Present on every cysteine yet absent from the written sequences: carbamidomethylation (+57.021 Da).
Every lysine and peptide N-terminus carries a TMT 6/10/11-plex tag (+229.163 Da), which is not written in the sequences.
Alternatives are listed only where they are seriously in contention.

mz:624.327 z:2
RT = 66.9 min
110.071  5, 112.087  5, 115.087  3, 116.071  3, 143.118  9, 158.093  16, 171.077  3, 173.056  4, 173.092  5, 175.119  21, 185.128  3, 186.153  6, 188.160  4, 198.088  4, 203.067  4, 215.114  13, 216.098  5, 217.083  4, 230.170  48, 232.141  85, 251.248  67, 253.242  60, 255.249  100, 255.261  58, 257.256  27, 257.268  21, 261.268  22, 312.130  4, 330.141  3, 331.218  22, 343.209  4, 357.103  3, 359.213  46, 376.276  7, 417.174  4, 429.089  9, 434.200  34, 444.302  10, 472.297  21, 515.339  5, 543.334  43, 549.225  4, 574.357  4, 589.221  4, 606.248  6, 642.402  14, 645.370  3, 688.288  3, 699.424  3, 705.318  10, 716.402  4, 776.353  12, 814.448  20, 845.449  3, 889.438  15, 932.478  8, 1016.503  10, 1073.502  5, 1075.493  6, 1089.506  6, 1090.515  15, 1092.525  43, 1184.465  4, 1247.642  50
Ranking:
#1 EIAVGDSDGR [99%]
Mods: only the fixed ones
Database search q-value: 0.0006
From protein: Dynein cytoplasmic 1 intermediate chain 2 (A0A3Q2DFL3)
Residues: 552-561
Explained peaks: 112.09 (Imm-R-NH3); 158.09 (y1-NH3); 175.12 (y1); 215.11 (y2-NH3); 230.17 (intact tag); 232.14 (y2); 330.14 (y3-NH3); 331.22 (a1); 359.21 (b1); 417.17 (y4-NH3); 434.20 (y4); 444.30 (a2); 472.30 (b2); 515.34 (a3); 543.33 (b3); 549.23 (y5); 589.22 (y6-NH3); 606.25 (y6); 642.40 (b4); 688.29 (y7-NH3); 699.42 (b5); 705.32 (y7); 776.35 (y8); 814.45 (b6); 889.44 (y9); 1016.50 (b8); 1247.64 (prec)

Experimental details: The sample originates from Cyprinodon variegatus. Liver proteins extracted in urea/thiourea/CHAPS by sonication, acetone precipitated, trypsin digested, TMT10-plex labelled, pooled, high-pH reversed-phase fractionated into 8 fractions; nanoLC (EASY-nLC) ESI-MS/MS on LTQ Orbitrap Elite. Proteins were proteolysed with trypsin. Note that the instrument was LTQ Orbitrap Elite.